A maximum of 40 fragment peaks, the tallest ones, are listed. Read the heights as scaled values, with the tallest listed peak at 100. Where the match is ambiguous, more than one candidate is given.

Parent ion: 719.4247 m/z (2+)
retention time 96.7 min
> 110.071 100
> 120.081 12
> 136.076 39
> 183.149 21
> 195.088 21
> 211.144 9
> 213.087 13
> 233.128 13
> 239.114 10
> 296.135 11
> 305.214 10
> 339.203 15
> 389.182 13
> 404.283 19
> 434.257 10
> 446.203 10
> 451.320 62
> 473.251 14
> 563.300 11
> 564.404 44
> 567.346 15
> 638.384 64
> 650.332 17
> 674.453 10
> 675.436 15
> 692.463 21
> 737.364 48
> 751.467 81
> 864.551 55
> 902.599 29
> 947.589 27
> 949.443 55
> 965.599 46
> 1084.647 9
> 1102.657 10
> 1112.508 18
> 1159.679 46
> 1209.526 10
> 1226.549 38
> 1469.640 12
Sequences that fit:
* (+304.21)-VYAILTHGIF [0.99]
PTMs: a TMTpro tag on the N-terminus
Chemical formula: C64[13C]7H109N13[15N]2O16
Precursor mass error: -0.3 ppm
Matched intensity: 54%
Backbone bonds with an ion: 8 of 9
Measured neutral mass: 1436.835 Da
Peptide ends: one end was not made by the enzyme
Identified fragments: {"473.251": "y4", "404.283": "b1", "567.346": "b2", "638.384": "b3", "751.467": "b4", "864.551": "b5", "965.599": "b6", "1102.657": "b7", "1159.679": "b8", "947.589": "b6-H2O", "1084.647": "b7-H2O", "195.088": "int(HG)", "239.114": "int(TH)", "296.135": "int(THG)", "110.071": "imm. H", "120.081": "imm. F", "136.076": "imm. Y", "305.214": "whole tag"}

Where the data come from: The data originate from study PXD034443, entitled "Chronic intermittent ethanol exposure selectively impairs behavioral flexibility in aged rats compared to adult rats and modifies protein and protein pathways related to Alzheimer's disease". Biological source: Rattus norvegicus. Sample details: material: hippocampus; time: young adult (8 weeks old at start); tmt mix: ethanol gavage and water gavage rats; fraction: 23. The proteins underwent trypsin digestion. Tandem mass spectra were obtained on Q Exactive HF.